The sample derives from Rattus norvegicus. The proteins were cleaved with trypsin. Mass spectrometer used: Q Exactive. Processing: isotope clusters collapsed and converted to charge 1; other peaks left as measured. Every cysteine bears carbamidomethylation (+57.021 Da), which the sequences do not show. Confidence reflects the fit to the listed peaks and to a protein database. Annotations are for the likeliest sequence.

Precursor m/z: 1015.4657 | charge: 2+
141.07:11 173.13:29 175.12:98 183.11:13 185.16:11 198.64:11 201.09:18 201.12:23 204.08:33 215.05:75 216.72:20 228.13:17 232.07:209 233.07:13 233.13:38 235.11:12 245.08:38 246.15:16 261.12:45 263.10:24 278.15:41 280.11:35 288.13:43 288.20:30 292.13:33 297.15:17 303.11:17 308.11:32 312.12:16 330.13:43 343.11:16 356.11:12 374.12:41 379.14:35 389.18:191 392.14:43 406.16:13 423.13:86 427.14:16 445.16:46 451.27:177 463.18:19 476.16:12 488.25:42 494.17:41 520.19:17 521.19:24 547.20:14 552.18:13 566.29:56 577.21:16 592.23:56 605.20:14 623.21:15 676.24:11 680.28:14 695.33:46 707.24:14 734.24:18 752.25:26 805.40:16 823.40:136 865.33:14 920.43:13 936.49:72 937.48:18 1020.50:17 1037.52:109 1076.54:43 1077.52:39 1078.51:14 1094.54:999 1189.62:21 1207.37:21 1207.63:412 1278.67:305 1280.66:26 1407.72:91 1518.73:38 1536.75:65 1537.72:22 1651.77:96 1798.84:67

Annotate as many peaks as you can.
y1 +R (175.12), y2 +L (288.20), y3 +Y (451.27), y4 +D (566.29), y5 +E (695.33), y8 +TIQ (1037.52), y9 +G (1094.54), y10 +I (1207.63), y11 +A (1278.67), y12 +E (1407.72), y13 +E (1536.75), y14 +D (1651.77), y15 +F (1798.84), b2 +AC (232.07), b3 +F (379.14), b4 +D (494.17), b5 +E (623.21), b6 +E (752.25), y8-17 (1020.50), y9-18 (1076.54), y9-17 (1077.52), y10-18 (1189.62), y13-18 (1518.73), b4-18 (476.16), b5-18 (605.20), b6-18 (734.24), a2 (204.08), internal EA (201.09), internal FD-28 (235.11), internal DE (245.08), internal FD (263.10), internal CF-28 (280.11), internal CF (308.11), internal EEA-18 (312.12), internal EEA (330.13), internal DEE-18 (356.11), internal DEE (374.12), internal FDE (392.14), internal CFD (423.13), internal DEEA (445.16), internal FDEE (521.19)

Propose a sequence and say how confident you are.
ACFDEEAIGTIQEDYLR, probability 99%